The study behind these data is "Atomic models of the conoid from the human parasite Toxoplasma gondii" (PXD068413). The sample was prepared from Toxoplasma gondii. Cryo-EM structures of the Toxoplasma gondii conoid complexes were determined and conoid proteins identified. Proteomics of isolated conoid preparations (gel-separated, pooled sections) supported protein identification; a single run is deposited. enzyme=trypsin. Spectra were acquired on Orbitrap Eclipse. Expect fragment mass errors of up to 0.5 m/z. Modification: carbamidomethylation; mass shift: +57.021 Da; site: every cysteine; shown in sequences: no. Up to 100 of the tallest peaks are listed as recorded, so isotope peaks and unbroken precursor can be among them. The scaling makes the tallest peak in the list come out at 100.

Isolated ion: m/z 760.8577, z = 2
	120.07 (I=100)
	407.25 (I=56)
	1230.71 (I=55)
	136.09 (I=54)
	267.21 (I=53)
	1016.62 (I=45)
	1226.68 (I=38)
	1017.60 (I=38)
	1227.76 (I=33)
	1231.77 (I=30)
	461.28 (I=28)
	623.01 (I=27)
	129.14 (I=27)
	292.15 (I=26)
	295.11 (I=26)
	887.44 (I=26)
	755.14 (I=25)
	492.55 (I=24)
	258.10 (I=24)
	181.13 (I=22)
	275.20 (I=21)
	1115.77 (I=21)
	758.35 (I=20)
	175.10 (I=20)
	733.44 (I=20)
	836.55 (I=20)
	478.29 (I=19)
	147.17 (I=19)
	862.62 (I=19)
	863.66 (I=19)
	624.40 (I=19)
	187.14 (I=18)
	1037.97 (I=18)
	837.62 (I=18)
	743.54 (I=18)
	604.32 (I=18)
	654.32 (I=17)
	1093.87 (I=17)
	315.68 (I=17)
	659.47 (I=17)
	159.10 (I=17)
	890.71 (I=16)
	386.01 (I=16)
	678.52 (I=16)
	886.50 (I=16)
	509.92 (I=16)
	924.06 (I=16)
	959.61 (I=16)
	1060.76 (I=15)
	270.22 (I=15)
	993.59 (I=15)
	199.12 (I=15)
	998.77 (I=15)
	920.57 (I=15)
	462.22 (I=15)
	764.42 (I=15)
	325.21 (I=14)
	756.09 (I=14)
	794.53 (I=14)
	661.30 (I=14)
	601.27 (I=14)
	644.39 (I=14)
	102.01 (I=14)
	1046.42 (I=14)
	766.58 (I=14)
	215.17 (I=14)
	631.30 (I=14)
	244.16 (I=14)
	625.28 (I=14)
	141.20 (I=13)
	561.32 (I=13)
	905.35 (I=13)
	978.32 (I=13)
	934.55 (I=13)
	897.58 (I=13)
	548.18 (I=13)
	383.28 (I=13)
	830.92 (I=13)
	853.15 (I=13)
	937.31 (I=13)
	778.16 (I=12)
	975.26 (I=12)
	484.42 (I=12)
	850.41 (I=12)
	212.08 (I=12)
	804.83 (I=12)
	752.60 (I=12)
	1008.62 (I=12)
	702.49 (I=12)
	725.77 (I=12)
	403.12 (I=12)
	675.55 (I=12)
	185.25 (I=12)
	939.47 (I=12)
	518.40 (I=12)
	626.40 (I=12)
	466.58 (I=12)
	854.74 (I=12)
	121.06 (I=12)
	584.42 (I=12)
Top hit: FFSTDEGLYWQK, probability 98%
Elemental formula: C73H97N15O21; Calculated monoisotopic mass: 1519.6983 Da; Error: +1.6 ppm; Share of listed intensity explained: 19%; Observed mass: 1519.701 Da
Fragment ions:
147.17: y1
275.20: y2
461.28: y3
624.40: y4
794.53: y6
1226.68: y10
295.11: b2
897.58: b8
129.14: y1-H2O
267.21: a2
136.09: immonium Y
159.10: immonium W
1227.76: y10+i